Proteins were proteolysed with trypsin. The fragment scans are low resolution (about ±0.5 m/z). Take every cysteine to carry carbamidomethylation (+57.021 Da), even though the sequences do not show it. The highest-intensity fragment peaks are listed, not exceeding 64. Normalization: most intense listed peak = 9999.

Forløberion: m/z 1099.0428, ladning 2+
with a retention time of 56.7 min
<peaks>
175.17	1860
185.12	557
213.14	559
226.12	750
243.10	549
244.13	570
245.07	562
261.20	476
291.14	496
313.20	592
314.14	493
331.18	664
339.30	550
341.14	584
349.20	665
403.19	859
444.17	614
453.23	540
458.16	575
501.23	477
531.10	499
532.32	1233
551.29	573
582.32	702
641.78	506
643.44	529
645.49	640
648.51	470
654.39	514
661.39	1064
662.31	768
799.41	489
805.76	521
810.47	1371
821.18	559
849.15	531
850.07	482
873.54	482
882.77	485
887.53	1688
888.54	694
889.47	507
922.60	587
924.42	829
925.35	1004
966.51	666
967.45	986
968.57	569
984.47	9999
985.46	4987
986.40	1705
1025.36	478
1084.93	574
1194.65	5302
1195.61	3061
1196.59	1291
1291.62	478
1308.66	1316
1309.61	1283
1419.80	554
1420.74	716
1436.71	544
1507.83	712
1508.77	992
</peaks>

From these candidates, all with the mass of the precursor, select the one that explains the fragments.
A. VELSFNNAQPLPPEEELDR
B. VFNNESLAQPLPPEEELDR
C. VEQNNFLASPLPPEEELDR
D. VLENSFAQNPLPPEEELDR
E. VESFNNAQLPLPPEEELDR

Candidate D: VLENSFAQNPLPPEEELDR. Matched fragment ions of the b and y series: 9 for A, 7 for B, 9 for C, 13 for D and 10 for E.

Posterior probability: 99%
Assignments: y8 = 984.47, y10 = 1194.65, y8+i = 985.46, y10+i = 1195.61, y1 = 175.17, y7 = 887.53, y11 = 1308.66, y11+i = 1309.61, y4 = 532.32, y5 = 661.39, a14 = 1508.77, y8-NH3 = 967.45, y3 = 403.19, y13 = 1507.83, y7+i = 888.54, y8-H2O = 966.51, y8-NH3+i = 968.57, b2 = 213.14, a2 = 185.12, y12-NH3 = 1419.80, y12 = 1436.71, y5-H2O = 643.44, b8 = 889.47, y11-NH3 = 1291.62